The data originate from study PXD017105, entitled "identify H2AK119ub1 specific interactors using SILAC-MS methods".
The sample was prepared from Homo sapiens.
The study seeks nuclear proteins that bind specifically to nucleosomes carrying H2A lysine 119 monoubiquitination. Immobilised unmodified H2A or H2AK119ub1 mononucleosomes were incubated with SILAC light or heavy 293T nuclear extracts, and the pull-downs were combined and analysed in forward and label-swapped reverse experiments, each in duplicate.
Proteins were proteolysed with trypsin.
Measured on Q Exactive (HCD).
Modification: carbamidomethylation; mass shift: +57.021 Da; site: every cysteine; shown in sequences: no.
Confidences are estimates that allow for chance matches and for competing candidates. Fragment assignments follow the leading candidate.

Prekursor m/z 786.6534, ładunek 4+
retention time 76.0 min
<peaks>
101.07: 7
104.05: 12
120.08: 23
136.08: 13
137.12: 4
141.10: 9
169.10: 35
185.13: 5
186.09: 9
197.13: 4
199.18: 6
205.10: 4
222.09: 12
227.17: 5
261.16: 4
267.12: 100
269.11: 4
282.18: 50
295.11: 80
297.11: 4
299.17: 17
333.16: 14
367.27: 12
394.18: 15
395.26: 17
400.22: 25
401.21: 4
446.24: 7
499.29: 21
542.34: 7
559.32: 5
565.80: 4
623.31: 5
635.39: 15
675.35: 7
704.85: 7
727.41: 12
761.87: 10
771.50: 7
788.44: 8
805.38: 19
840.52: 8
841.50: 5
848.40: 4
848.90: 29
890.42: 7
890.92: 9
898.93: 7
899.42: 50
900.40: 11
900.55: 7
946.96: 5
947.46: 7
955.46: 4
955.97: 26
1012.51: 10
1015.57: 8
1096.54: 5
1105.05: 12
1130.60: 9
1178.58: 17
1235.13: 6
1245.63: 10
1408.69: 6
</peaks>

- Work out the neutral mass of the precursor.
  From (m/z − 1.00728) × 4 we get 3142.584 Da.

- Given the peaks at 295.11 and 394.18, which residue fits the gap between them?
  Spacing 99.07 -> valine (V), residue mass 99.07.

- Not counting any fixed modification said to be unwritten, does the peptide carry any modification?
  Yes, it bears a heavy SILAC label on K22, a heavy SILAC label on K23 and a heavy SILAC label on R28.

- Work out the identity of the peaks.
  185.13: y1
299.17: y3
400.22: y4
499.29: y5
635.39: y6
771.50: y7
900.55: y8
1015.57: y9
1130.60: y10
565.80: y10^2
1245.63: y11
623.31: y11^2
1408.69: y12
704.85: y12^2
761.87: y13^2
805.38: y14^2
848.90: y15^2
899.42: y16^2
955.97: y17^2
1012.51: y18^2
1105.05: y20^2
1178.58: y21^2
1235.13: y22^2
295.11: b2
394.18: b3
675.35: b6
788.44: b7
890.42: y16-H2O^2
890.92: y16-NH3^2
946.96: y17-H2O^2
947.46: y17-NH3^2
1096.54: y20-NH3^2
267.12: a2
141.10: int PA-CO
169.10: int PA
186.09: int GQ
197.13: int VP
199.18: int LI-CO
205.10: int FG
227.17: int LI
261.16: int IF
282.18: int PAL
333.16: int FGQ
395.26: int PALI
446.24: int IFGQ
101.07: imm(Q)
104.05: imm(M)
120.08: imm(F)
136.08: imm(Y)

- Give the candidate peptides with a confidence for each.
  MYVPALIFGQLLTSSNYDDDEK[+8.0142]K[+8.0142]VTGGR[+10.0083] (secure)

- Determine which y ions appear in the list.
  y1, y3, y4, y5, y6, y7, y8, y9, y10, y11, y12, y13, y14, y15, y16, y17, y18, y20, y21 and y22.

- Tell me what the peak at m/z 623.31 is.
  The signal at m/z 623.31 corresponds to y11^2, namely the last 11 residues (DDDEKKVTGGR), charge 2+.

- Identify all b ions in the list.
  b2, b3, b6 and b7.

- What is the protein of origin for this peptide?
  DNA topoisomerase 2-alpha (TOP2A, P11388), residues 135 to 162.